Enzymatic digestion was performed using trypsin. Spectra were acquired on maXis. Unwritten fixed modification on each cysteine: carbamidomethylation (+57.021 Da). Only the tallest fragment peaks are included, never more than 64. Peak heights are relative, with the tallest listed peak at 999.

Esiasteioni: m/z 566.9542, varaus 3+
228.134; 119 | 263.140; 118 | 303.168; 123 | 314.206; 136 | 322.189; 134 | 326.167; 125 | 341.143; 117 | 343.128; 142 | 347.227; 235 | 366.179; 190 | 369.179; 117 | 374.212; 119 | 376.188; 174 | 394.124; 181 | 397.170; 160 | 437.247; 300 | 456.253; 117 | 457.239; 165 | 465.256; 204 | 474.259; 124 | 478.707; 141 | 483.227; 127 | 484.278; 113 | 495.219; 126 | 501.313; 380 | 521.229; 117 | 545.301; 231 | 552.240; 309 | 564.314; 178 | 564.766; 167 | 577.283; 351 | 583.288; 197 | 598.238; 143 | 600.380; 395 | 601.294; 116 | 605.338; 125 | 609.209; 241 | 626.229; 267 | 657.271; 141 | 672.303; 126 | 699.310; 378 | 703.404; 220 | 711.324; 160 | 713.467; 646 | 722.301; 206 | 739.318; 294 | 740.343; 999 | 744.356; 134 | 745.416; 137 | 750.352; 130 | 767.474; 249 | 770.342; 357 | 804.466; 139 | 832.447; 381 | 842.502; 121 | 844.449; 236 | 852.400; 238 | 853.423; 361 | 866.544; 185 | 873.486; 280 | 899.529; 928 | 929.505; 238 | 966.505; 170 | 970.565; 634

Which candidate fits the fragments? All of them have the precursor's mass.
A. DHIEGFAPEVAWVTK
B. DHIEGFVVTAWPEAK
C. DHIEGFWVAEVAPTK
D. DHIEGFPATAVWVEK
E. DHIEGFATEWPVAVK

A

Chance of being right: 0.99
Interpreted peaks:
347.227  y3
703.404  y6
832.447  y7
929.505  y8
465.256  y8^2
366.179  b3
495.219  b4
552.240  b5
699.310  b6
770.342  b7
456.253  y8-18^2